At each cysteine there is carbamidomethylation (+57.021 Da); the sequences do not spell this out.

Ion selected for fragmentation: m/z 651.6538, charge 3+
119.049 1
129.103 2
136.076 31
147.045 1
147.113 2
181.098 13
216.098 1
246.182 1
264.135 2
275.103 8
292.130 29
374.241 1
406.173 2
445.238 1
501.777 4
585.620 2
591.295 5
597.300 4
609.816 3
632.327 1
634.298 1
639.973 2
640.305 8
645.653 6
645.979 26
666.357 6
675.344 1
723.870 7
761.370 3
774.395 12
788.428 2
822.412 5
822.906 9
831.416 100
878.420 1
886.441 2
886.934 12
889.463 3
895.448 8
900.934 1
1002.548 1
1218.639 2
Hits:
- YQNTDLSEIKEEEQVK, probability 0.99
Mods: none | Chemical formula: C83H133N21O33 | Calculated monoisotopic mass: 1951.9375 Da | Intensity explained: 88% | Neutral mass: 1951.940 Da | Stretches of unproven order: S7-E8
Peak annotations:
y_1	147.113
y_2	246.182
y_3	374.241
y_5	632.327
y_6	761.370
y_7	889.463
y_7++	445.238
y_8	1002.548
y_8++	501.777
y_10++	609.816
y_11++	666.357
y_12++	723.870
y_13++	774.395
y_14++	831.416
y_15++	895.448
y_15+++	597.300
b_2	292.130
b_3	406.173
y_1-H2O	129.103
y_14-H2O++	822.412
y_14-NH3++	822.906
y_15-H2O++	886.441
y_15-NH3++	886.934
b_2-NH3	275.103
a_2	264.135
p-H2O+++	645.653
p-NH3+++	645.979
int. NT	216.098
imm Y	136.076

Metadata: The sample was sourced from Homo sapiens. Fragmented using HCD.